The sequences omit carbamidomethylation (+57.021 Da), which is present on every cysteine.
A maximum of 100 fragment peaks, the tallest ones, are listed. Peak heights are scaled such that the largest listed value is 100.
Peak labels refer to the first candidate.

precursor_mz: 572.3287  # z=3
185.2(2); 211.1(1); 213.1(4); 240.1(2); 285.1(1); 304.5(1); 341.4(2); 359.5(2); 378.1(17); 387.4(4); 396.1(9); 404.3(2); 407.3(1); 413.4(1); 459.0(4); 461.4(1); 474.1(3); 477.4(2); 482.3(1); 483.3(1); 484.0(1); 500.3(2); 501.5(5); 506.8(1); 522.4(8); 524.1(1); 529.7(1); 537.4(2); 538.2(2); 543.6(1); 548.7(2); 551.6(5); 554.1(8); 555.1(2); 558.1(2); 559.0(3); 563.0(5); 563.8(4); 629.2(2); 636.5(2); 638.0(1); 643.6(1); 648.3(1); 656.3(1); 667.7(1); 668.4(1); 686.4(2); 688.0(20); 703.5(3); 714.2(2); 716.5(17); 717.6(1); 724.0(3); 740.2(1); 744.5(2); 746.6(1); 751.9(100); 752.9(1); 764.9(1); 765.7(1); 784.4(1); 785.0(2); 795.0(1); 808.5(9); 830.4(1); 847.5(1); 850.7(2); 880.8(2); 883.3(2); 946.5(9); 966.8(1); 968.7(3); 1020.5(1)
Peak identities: y4+ at 537.4, y5+ at 636.5, y12++ at 688.0, y12+++ at 459.0, y13++ at 716.5, y14++ at 751.9, y15++ at 808.5, b2+ at 213.1, b14++ at 703.5, b15++ at 785.0, b6-H2O+ at 477.4
Assignment: VIAGPGDKPMIVVQYK
Certainty: very high
Calculated mass: 1713.9488 Da; Precursor mass error: +9.0 ppm; Cleavages seen: 8 of 15; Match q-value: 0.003; Precursor neutral mass: 1713.964 Da; Stretches of unproven order: P5-I11, V13-Q14

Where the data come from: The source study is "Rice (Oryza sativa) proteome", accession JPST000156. The sample was sourced from Oryza sativa. Sample details: material: undifferentiated cultured cells; extract: tryptic digest; fraction: IEF fraction 5. Enzyme: trypsin. Note that the instrument was LTQ Orbitrap. Fragment masses are of low resolution, good to about 0.5 m/z.